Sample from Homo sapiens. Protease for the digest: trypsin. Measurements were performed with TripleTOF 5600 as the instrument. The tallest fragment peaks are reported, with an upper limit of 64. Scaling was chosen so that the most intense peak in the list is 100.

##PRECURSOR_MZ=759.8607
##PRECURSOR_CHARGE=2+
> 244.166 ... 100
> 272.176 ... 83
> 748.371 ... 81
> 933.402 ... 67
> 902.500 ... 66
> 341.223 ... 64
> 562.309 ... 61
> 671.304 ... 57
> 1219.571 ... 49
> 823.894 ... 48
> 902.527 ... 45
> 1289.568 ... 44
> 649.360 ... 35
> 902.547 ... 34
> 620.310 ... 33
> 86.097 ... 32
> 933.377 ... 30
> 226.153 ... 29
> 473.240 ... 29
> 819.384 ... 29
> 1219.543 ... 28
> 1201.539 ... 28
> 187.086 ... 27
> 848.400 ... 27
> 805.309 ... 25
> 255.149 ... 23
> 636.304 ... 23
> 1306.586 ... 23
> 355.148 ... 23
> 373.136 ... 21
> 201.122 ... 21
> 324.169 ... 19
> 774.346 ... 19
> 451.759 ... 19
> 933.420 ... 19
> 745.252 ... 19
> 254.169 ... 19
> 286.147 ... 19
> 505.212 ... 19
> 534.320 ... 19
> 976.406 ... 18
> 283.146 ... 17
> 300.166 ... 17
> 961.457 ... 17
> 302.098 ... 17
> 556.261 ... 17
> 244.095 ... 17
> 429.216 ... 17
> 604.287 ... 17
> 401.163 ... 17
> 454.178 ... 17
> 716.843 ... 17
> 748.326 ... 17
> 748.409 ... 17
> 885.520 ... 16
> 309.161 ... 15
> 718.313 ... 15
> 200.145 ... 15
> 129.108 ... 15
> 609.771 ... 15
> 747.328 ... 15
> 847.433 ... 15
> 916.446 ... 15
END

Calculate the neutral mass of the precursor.
That works out to 1517.707 Da: (m/z − 1.00728) × 2.

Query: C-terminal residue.
K, lysine.

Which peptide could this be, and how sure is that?
WIEENVGAFGGDPK, 0.99

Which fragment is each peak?
244.17 is y(2) | 473.24 is y(5) | 620.31 is y(6) | 748.37 is y(8) | 847.43 is y(9) | 961.46 is y(10) | 1219.57 is y(12) | 300.17 is b(2) | 429.22 is b(3) | 1201.54 is y(12)-H2O | 272.18 is a(2) | 373.14 is internal EEN | 86.10 is immonium L/I

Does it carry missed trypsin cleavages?
It has none.

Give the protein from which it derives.
Neuroligin-4, X-linked (NLGN4X, Q8N0W4), residues 233 to 246 (other genes whose proteins hold it: 1).

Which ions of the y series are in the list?
y2, y5, y6, y8, y9, y10 and y12.

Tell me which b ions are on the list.
b2 and b3.